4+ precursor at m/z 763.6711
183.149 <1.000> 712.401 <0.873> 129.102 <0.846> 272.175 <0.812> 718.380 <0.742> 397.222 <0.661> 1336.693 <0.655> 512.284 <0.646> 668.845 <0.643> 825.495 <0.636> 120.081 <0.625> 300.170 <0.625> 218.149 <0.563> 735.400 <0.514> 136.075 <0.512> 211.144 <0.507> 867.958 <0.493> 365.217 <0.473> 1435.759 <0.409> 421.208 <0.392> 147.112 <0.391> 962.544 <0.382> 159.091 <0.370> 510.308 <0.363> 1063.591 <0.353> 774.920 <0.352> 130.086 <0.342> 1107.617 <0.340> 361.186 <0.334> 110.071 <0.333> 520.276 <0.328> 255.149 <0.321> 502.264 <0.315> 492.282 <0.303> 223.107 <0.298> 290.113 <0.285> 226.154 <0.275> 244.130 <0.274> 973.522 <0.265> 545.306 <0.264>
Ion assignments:
| m/z | ion |
|---|---|
| 147.112 | y_1 +K |
| 218.149 | y_2 +A |
| 365.217 | y_3 +F |
| 512.284 | y_4 +F |
| 712.401 | y_6 +TV |
| 825.495 | y_7 +L |
| 962.544 | y_8 +H |
| 1063.591 | y_9 +T |
| 1336.693 | y_12 +GSE |
| 668.845 | y_12^2 |
| 1435.759 | y_13 +V |
| 718.380 | y_13^2 |
| 774.920 | y_14^2 +I |
| 867.958 | y_15^2 +W |
| 244.130 | b_3 +VGS |
| 520.276 | b_5 +YL |
| 735.400 | b_7 +KS |
| 1107.617 | b_10 +PKF |
| 130.086 | y_1-NH3 |
| 502.264 | b_5-H2O |
| 545.306 | b_10-H2O^2 |
| 129.102 | a_2 |
| 492.282 | a_5 |
| 183.149 | int. PI-CO |
| 211.144 | int. PI |
| 226.154 | int. PK |
| 272.175 | int. IW-CO |
| 300.170 | int. IW |
| 397.222 | int. PIW |
| 421.208 | int. GSYL |
| 510.308 | int. PIWI |
| 110.071 | imm(H) |
| 120.081 | imm(F) |
| 136.075 | imm(Y) |
| 159.091 | imm(W) |
First choice: VGSYLKSPKFPIWIVGSETHLTVFFAK - very strong
Calculated mass: 3050.6634 Da; Precursor error: -2.6 ppm; Backbone bonds with an ion: 16 of 26; Neutral mass: 3050.655 Da

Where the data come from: Source organism: Homo sapiens. The digest was prepared with trypsin. Fragmentation technique: HCD.